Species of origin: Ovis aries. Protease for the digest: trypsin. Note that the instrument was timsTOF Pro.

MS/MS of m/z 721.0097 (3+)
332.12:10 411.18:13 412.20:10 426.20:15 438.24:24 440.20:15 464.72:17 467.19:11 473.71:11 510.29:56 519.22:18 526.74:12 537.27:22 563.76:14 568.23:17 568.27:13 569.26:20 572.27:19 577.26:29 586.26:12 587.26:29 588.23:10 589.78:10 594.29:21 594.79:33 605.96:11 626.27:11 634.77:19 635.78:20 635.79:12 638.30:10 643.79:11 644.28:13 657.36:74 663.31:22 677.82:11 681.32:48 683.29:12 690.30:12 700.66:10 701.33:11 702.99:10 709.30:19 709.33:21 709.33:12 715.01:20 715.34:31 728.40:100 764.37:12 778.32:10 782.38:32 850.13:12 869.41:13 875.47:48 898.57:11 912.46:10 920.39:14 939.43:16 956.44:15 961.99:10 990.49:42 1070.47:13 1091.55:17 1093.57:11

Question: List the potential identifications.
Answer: VDDHTLTSSNTDFAFSLYK, 0.99

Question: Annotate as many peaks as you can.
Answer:
426.20 → b8-H2O^2
438.24 → y7^2
467.19 → b4
510.29 → y4
526.74 → b10-H2O^2
537.27 → y9-H2O^2
568.23 → b5
577.26 → b11-H2O^2
586.26 → b11^2
594.29 → y10-H2O^2
594.79 → y10-NH3^2
634.77 → b12-H2O^2
638.30 → y11-NH3^2
643.79 → b12^2
657.36 → y5
663.31 → b6-H2O
681.32 → b6
715.01 → precursor-H2O^3
715.34 → precursor-NH3^3
728.40 → y6
764.37 → b7-H2O
782.38 → b7
869.41 → b8
875.47 → y7
956.44 → b9
990.49 → y8
1070.47 → b10
1091.55 → y9

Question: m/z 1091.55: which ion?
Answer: Ion: y9. m/z: 1091.55. Corresponds to the last 9 residues (TDFAFSLYK), charge 1+.

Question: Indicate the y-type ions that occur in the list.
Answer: y4, y5, y6, y7, y8 and y9.